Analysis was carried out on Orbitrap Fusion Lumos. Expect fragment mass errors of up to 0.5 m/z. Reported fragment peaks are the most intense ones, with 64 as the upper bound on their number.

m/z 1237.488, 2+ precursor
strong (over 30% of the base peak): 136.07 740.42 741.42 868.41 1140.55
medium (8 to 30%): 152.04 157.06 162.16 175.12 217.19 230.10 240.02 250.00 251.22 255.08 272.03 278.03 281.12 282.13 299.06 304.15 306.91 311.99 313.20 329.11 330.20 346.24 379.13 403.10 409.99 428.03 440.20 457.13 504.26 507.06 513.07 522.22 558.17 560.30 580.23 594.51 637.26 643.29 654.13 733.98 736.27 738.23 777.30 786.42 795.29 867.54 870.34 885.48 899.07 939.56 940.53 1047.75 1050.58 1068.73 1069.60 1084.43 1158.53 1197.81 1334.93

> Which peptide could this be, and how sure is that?
SEEDNYNES(+79.97)EEEAQPSVQGPR - 0.95

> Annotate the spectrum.
136.07 imm(Y); 157.06 y1-H2O; 175.12 y1; 217.19 b2; 255.08 y2-NH3; 272.03 y2; 329.11 y3; 346.24 b3; 440.20 y4-NH3; 457.13 y4; 558.17 b5-NH3; 643.29 y6; 738.23 b6; 740.42 y7; 741.42 y7 isotope; 868.41 y8; 939.56 y9; 940.53 y9 isotope; 1050.58 y10-H2O or b9-H3PO4; 1068.73 y10; 1069.60 y10 isotope; 1197.81 y11

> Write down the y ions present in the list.
y1, y2, y3, y4, y6, y7, y8, y9, y10 and y11.

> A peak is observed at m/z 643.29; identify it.
The peak at m/z 643.29 comes from y6, that is, the last 6 residues (SVQGPR), charge 1+.

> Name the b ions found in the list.
b2, b3 and b6.

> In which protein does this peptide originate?
DNA mismatch repair protein Msh6 (Msh6, P54276), residues 219 to 239.